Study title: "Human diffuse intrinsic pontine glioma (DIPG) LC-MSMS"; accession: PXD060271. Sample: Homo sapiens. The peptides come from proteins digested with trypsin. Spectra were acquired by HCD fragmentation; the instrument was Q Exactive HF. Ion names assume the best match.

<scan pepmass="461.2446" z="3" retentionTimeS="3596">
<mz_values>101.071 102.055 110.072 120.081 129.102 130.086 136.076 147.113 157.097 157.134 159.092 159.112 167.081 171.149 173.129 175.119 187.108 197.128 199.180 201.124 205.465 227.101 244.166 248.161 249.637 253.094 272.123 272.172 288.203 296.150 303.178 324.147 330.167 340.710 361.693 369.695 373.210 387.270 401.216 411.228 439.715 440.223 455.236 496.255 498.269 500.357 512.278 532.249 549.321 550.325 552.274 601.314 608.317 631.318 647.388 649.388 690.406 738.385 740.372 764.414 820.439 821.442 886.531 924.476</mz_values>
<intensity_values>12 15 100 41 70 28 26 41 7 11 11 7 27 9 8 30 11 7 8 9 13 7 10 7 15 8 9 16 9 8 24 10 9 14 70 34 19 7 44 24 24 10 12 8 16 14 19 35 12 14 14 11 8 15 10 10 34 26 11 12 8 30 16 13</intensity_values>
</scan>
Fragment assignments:
101.071 a1
102.055 Imm-E
110.072 Imm-H
129.102 y1-H2O
130.086 y1-NH3
147.113 y1
187.108 y3++
369.695 y6++
373.210 y3
439.715 b8-H2O++
455.236 precursor-H2O+++
496.255 b9-H2O++
512.278 y9++
601.314 y5
738.385 y6
924.476 y8
Proposed sequence: QMVVSVHDLPEK, 99%
Molecular formula: C60H100N16O19S | Calculated monoisotopic mass: 1380.7071 Da | Mass error: +3.5 ppm | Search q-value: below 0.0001 | Protein's organism: Homo sapiens | Measured neutral mass: 1380.712 Da